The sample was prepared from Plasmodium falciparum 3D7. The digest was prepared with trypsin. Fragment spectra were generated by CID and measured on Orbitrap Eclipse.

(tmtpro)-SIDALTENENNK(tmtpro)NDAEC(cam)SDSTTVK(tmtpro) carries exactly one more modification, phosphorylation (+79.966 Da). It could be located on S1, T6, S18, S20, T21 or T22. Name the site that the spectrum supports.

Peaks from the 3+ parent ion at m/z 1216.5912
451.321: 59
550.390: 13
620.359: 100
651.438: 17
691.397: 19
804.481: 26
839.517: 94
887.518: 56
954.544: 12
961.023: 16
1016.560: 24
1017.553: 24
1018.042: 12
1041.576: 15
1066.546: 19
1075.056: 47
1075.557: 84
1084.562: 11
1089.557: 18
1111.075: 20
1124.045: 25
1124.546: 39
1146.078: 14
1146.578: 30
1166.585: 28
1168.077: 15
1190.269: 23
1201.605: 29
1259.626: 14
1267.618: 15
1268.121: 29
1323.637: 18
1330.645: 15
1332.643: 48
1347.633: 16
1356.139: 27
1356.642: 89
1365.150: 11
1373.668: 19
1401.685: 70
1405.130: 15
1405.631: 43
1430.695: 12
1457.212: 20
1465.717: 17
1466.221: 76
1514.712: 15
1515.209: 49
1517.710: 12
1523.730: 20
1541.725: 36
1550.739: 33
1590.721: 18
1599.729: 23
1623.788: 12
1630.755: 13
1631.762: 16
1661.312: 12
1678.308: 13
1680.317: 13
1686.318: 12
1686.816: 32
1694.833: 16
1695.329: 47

The site is T6, and the peptide is written (tmtpro)-SIDALT(ph)ENENNK(tmtpro)NDAEC(cam)SDSTTVK(tmtpro). The signal assigned to b(3) at 620.359, b(4) at 691.397 and b(5) at 804.481 is compatible with T6 and not with S1. Placement on T6 fits b(14)(2+) at 1124.045, y(9) at 1330.645 and y(10) at 1401.685; placement on S18 does not. The ions y(5) at 839.517, b(14)(2+) at 1124.045 and y(10) at 1401.685 fit T6 and not S20.

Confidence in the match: high
Fragment matches:
b(3) 620.36
y(5) 839.52
b(14)-98(2+) isotope 1075.56
y(10) 1401.69
y(1) 451.32
b(6)-98 887.52
y(21)(2+) isotope 1515.21
b(14)-98(2+) 1075.06
b(19)(2+) isotope 1405.63
b(14)(2+) isotope 1124.55
y(15)(2+) isotope 1146.58
y(8) 1201.61
y(17)(2+) isotope 1268.12
b(19)-98(2+) 1356.14
b(5) 804.48
b(14)(2+) 1124.05
b(7)-98 1016.56
b(4) 691.40
b(23)-17(2+) 1590.72
y(18)-17(2+) 1323.64
y(3) 651.44
y(21)-98(2+) 1465.72
y(12) isotope 1631.76
y(9) 1330.65
y(7) 1041.58
y(17)(2+) 1267.62
y(21)(2+) 1514.71
b(19)(2+) 1405.13
y(15)(2+) 1146.08
y(2) 550.39
y(12) 1630.76
y(6) 954.54